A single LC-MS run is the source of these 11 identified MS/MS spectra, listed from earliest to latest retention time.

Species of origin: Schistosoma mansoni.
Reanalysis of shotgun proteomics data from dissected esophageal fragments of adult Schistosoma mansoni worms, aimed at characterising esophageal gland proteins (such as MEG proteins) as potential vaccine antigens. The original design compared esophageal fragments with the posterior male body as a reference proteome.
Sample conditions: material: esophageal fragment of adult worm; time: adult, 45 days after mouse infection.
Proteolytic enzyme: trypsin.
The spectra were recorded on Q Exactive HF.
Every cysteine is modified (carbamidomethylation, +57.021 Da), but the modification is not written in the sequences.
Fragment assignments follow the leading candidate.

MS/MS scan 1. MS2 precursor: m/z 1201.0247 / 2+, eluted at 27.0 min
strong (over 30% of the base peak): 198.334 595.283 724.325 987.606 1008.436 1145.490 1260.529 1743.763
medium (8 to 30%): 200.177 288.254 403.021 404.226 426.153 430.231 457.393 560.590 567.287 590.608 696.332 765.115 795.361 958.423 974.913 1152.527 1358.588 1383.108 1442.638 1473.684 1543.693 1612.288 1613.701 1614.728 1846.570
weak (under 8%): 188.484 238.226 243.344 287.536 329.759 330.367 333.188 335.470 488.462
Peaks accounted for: 333.188 = y3; 404.226 = y4; 567.287 = a6; 595.283 = b6; 696.332 = a7; 724.325 = b7; 795.361 = b8; 1008.436 = y9; 1145.490 = y10; 1358.588 = y12
Peptide call: ASEVAHEATM(+15.99)VNHGQCCVAGTR, 90%
Precursor error: -0.9 ppm; Matched intensity: 43%; Protein match: Aldehyde dehydrogenase,putative (G4LWI3); Species: Schistosoma mansoni

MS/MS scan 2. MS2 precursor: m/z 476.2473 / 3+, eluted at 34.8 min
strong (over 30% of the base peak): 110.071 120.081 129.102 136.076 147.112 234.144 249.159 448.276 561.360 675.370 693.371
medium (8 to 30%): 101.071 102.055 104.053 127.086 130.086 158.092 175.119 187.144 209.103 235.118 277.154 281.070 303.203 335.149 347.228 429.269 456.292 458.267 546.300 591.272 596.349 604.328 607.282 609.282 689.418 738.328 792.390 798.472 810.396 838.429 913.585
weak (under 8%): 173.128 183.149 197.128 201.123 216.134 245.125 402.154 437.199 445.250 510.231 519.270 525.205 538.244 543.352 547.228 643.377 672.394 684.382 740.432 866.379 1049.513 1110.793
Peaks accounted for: 101.071 = imm. Q; 102.055 = imm. E; 104.053 = imm. M; 110.071 = imm. H; 129.102 = y1-H2O; 130.086 = y1-NH3; 147.112 = y1; 216.134 = y2-H2O; 234.144 = y2; 347.228 = y3; 437.199 = b4; 445.250 = y8 2+; 448.276 = y4; 538.244 = b5; 543.352 = y5-H2O; 561.360 = y5; 591.272 = b6-H2O; 607.282 = internal-PHATAE; 609.282 = b6; 672.394 = y6-NH3; 689.418 = y6; 738.328 = b7; 866.379 = b8
Peptide call: MPHATAEQLTISK, 99%
Precursor error: -6.0 ppm; Matched intensity: 38%; Protein match: Ubiquitin associated protein 2 (A0A5K4F6F3); Species: Schistosoma mansoni
Probably mixed in: LYASVDGVK/2 at m/z 476.26, with 277.154 = b2; 303.203 = y3; 604.328 = y6; 675.370 = y7; 838.429 = y8

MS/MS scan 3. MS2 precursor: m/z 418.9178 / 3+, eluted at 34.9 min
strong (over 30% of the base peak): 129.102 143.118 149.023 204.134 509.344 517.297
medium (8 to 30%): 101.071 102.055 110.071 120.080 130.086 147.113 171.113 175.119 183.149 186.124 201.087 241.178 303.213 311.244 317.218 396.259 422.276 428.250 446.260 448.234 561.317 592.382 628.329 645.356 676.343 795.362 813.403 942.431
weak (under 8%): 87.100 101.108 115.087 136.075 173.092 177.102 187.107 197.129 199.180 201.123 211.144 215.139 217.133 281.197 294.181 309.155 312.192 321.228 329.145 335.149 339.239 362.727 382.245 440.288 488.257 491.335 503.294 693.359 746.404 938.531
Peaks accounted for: 101.071 = imm. Q; 101.108 = imm. K; 102.055 = imm. E; 129.102 = y1-H2O; 130.086 = y1-NH3; 143.118 = a2; 147.113 = y1; 171.113 = b2; 173.092 = internal-AE-CO; 183.149 = internal-PI-CO; 186.124 = y2-H2O; 187.107 = y2-NH3; 197.129 = internal-IT-H2O; 201.087 = internal-AE; 204.134 = y2; 211.144 = internal-PI; 215.139 = internal-IT; 281.197 = b3-H2O; 294.181 = internal-PIT-H2O; 312.192 = internal-PIT; 317.218 = y3; 329.145 = internal-QAE; 339.239 = internal-LKP; 396.259 = b4; 428.250 = y4-H2O; 440.288 = internal-KPIT; 446.260 = y4; 491.335 = b5-H2O; 509.344 = b5; 517.297 = y5; 592.382 = b6-H2O; 628.329 = y6-NH3; 645.356 = y6; 746.404 = y7; 938.531 = b9
Peptide call: GLKPITQAELGK, 99%
Precursor error: -2.2 ppm; Matched intensity: 67%

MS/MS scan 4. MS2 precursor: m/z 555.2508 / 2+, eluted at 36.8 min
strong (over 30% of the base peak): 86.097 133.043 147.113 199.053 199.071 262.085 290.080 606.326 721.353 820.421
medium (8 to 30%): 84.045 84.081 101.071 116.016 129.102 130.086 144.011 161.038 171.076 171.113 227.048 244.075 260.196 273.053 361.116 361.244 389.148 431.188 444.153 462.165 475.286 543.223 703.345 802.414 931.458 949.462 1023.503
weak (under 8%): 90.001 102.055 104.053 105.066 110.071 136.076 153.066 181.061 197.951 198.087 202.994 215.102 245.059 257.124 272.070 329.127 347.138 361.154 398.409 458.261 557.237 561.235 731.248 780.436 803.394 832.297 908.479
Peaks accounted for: 84.045 = imm. E-H2O; 84.081 = imm. K-NH3; 86.097 = imm. L/I; 102.055 = imm. E; 104.053 = imm. M; 129.102 = y1-H2O; 130.086 = y1-NH3; 133.043 = a1; 147.113 = y1; 215.102 = internal-VD; 260.196 = y2; 262.085 = a2; 272.070 = b2-H2O; 290.080 = b2; 329.127 = internal-MNT-H2O; 347.138 = internal-MNT; 361.116 = internal-DMN; 361.154 = a3; 361.244 = y3; 389.148 = b3; 458.261 = y4-NH3; 462.165 = internal-DMNT; 475.286 = y4; 606.326 = y5; 703.345 = y6-H2O; 721.353 = y6; 731.248 = b6-H2O; 802.414 = y7-H2O; 803.394 = y7-NH3; 820.421 = y7; 832.297 = b7-H2O; 931.458 = y8-H2O; 949.462 = y8
Peptide call: CEVDMNTLK, 99%
Precursor error: -2.0 ppm; Matched intensity: 74%

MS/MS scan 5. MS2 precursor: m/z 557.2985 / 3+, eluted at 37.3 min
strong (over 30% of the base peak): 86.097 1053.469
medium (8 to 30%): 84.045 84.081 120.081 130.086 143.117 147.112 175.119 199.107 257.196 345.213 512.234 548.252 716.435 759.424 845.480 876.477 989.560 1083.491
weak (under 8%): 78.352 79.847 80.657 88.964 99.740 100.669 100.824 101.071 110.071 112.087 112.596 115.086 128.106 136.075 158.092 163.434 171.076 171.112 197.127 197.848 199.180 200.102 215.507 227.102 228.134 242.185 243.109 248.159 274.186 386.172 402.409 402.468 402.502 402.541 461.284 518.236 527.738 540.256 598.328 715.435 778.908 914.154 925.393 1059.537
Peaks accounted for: 84.045 = imm. E-H2O; 86.097 = imm. L/I; 101.071 = imm. Q; 110.071 = imm. H; 112.087 = imm. R-NH3; 143.117 = a2; 158.092 = y1-NH3; 171.112 = b2; 175.119 = y1; 228.134 = b3; 274.186 = y2; 778.908 = y15 2+; 876.477 = y8; 989.560 = y9
Peptide call: IGGTSQHLSVETSVVR, 90%
Precursor error: -3.5 ppm; Matched intensity: 38%

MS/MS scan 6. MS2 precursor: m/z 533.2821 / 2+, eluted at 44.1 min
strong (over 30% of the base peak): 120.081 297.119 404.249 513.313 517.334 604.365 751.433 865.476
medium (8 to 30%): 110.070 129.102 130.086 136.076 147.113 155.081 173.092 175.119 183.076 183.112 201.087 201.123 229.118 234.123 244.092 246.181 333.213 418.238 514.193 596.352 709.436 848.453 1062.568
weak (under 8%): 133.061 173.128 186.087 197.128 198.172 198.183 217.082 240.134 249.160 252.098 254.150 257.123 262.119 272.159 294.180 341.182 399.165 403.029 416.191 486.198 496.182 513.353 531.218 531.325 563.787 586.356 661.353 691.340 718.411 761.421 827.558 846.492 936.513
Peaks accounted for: 120.081 = imm. F; 129.102 = y1-H2O; 130.086 = y1-NH3; 147.113 = y1; 173.092 = a2; 173.128 = internal-SL-CO; 183.076 = b2-H2O; 183.112 = internal-SL-H2O; 186.087 = internal-AN; 201.087 = b2; 201.123 = internal-SL; 234.123 = internal-NF-CO; 246.181 = y2; 254.150 = internal-SLA-H2O; 262.119 = internal-NF; 272.159 = internal-SLA; 297.119 = b3-H2O; 333.213 = y3; 404.249 = y4; 517.334 = y5; 531.218 = b5-H2O; 586.356 = y6-H2O; 604.365 = y6; 751.433 = y7; 848.453 = y8-NH3; 865.476 = y8; 936.513 = y9
Peptide call: EANFSLASVK, 99%
Precursor error: -0.5 ppm; Matched intensity: 65%; Protein match: Putative atp synthase subunit d (G4VGY6); Species: Schistosoma mansoni

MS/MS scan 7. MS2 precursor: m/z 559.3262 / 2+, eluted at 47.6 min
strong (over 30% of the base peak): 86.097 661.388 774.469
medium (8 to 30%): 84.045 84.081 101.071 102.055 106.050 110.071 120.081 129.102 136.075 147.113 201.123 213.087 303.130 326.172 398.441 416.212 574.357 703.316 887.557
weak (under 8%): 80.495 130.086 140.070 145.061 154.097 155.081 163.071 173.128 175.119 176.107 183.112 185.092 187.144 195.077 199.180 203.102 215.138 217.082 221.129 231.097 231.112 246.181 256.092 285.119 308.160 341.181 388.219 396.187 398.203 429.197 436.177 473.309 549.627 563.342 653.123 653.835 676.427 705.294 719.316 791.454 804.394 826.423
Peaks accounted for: 84.045 = imm. E-H2O; 84.081 = imm. K-NH3; 86.097 = imm. L/I; 102.055 = a1; 129.102 = y1-H2O; 130.086 = y1-NH3; 147.113 = y1; 173.128 = internal-IS-CO; 183.112 = internal-IS-H2O; 187.144 = internal-TL-CO; 201.123 = internal-IS; 203.102 = a2; 213.087 = b2-H2O; 215.138 = internal-TL; 231.097 = b2; 246.181 = y2; 285.119 = internal-STN-H2O; 303.130 = internal-STN; 326.172 = b3-H2O; 416.212 = internal-ISTN; 473.309 = y4; 574.357 = y5; 661.388 = y6; 774.469 = y7; 887.557 = y8
Peptide call: ETLISTNLVK, 99%
Precursor error: -1.1 ppm; Matched intensity: 64%; Protein match: SH3_10 domain-containing protein (A0A5K4F489); Species: Schistosoma mansoni

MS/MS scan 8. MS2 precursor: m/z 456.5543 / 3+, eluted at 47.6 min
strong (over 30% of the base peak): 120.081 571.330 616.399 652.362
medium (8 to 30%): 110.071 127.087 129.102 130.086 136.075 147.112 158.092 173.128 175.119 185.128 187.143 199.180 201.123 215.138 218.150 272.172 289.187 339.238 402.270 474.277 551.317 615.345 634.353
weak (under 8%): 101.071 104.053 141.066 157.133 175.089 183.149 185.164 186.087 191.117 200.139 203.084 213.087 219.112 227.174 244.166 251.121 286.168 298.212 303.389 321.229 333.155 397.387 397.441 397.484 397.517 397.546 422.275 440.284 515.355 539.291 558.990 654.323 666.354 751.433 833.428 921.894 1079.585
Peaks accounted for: 104.053 = imm. M; 120.081 = imm. F; 158.092 = a2; 175.119 = y1; 186.087 = b2; 286.168 = y5 2+; 333.155 = b3; 474.277 = y4; 571.330 = y5; 833.428 = y7
Peptide call: NAFAMFDPGNKR, 99%
Precursor error: -3.0 ppm; Matched intensity: 32%; Protein match: Myosin regulatory light chain, putative (G4LUD9); Species: Schistosoma mansoni
Probably mixed in: KPLPDTVTILAAK/3 at m/z 456.28, with 147.112 = y1; 218.150 = y2; 289.187 = y3; 339.238 = b3; 402.270 = y4; 515.355 = y5; 551.317 = b5; 616.399 = y6; 652.362 = b6; 751.433 = b7

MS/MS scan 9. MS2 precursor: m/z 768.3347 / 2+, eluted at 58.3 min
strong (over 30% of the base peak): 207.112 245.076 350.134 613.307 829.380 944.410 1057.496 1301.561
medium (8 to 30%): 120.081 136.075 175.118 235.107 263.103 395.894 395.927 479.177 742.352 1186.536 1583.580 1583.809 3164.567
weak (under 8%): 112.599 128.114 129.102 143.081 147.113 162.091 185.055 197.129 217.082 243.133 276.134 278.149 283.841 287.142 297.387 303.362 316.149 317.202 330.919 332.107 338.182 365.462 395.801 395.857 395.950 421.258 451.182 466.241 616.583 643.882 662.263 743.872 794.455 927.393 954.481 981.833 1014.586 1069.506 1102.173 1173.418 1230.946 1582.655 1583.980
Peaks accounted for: 120.081 = imm. F; 136.075 = imm. Y; 175.118 = y1; 207.112 = a2; 217.082 = internal-SE; 235.107 = b2; 243.133 = internal-EI; 245.076 = internal-DE; 263.103 = internal-FD; 276.134 = internal-FQ; 316.149 = internal-IDS; 332.107 = internal-DSE; 338.182 = y2; 350.134 = b3; 451.182 = a4; 466.241 = y3; 479.177 = b4; 613.307 = y4; 742.352 = y5; 829.380 = y6; 944.410 = y7; 1057.496 = y8; 1186.536 = y9; 1301.561 = y10
Peptide call: SFDEIDSEFQYR, 99%
Precursor error: -1.8 ppm; Matched intensity: 75%; Protein match: Multivesicular body subunit 12A (A0A3Q0KEF9); Species: Schistosoma mansoni
Probably mixed in: STDYDCPIYFVR/2 at m/z 768.34, with 421.258 = y3; 794.455 = y6; 954.481 = y7; 1069.506 = y8

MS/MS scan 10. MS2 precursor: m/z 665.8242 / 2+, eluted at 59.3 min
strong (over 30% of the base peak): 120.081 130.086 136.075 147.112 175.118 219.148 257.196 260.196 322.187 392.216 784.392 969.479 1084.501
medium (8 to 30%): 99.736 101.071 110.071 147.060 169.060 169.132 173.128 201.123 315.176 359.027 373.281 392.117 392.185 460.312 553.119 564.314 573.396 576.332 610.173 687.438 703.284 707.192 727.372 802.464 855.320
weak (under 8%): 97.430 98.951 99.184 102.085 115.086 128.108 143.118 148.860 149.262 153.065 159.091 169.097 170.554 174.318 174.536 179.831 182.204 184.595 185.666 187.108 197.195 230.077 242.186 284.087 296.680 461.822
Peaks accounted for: 120.081 = imm. F; 136.075 = imm. Y; 175.118 = y1; 219.148 = a2; 230.077 = internal-DN; 322.187 = y2; 564.314 = y4; 727.372 = y5; 784.392 = y6; 969.479 = y8; 1084.501 = y9
Peptide call: VFDNAGYLEFR, 99%
Precursor error: -1.1 ppm; Matched intensity: 44%; Protein match: Delta-like protein (A0A3Q0KLB5); Species: Schistosoma mansoni

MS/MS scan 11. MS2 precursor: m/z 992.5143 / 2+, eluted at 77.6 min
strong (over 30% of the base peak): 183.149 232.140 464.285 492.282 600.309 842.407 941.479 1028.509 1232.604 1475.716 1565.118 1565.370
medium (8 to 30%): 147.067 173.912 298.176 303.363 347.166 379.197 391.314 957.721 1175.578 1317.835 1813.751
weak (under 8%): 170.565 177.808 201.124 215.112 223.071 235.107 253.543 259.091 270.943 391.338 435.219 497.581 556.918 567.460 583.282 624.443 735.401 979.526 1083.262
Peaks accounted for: 201.124 = internal-IS; 215.112 = y2-NH3; 232.140 = y2; 235.107 = internal-FS; 298.176 = internal-PIS; 347.166 = y3; 379.197 = b4-NH3; 492.282 = b5-NH3; 583.282 = y6-NH3; 600.309 = y6; 735.401 = b8-NH3; 842.407 = y9; 941.479 = y10; 1028.509 = y11; 1175.578 = y12; 1232.604 = y13; 1475.716 = y16
Peptide call: QGLPISGVGFSVGGQGPVDGR, 90%
Precursor error: -1.7 ppm; Matched intensity: 60%; Protein match: Annexin (G4VI63); Species: Schistosoma mansoni